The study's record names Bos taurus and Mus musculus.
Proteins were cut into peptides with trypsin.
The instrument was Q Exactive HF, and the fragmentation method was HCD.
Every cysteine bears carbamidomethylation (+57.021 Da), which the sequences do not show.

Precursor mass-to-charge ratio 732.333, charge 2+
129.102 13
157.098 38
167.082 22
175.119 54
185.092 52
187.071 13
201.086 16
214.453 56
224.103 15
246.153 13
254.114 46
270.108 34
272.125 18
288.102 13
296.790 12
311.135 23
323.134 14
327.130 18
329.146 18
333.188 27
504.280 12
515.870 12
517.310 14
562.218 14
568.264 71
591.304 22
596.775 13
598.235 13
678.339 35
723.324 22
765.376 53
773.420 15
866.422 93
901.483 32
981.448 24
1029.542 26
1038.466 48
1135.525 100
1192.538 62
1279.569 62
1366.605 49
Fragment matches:
1135.525: y11
866.422: y8
568.264: y11++
1279.569: y13
1192.538: y12
175.119: y1
765.376: y7
185.092: b2
1366.605: y14
1038.466: y10
254.114: b3-H2O
157.098: a2
678.339: y6
270.108: PGD internal
981.448: y9
311.135: b4-H2O
591.304: y5
167.082: b2-H2O
723.324: precursor-H2O++
329.146: b4
272.125: b3
327.130: GPGD internal
596.775: y12++
598.235: b7
504.280: y4
Possible identities: {"PSSGPGDTSSSSLER": "confident"}
Modified residues: none | Elemental formula: C57H94N18O27 | Monoisotopic mass: 1462.6536 Da | Bond coverage: 12 of 14 | Source protein: DNA (cytosine-5)-methyltransferase 3A (Dnmt3a, O88508) | Position in protein: 2-16 | Protein's organism: Mus musculus | Precursor neutral mass: 1462.651 Da | Order taken from the database: S12-E14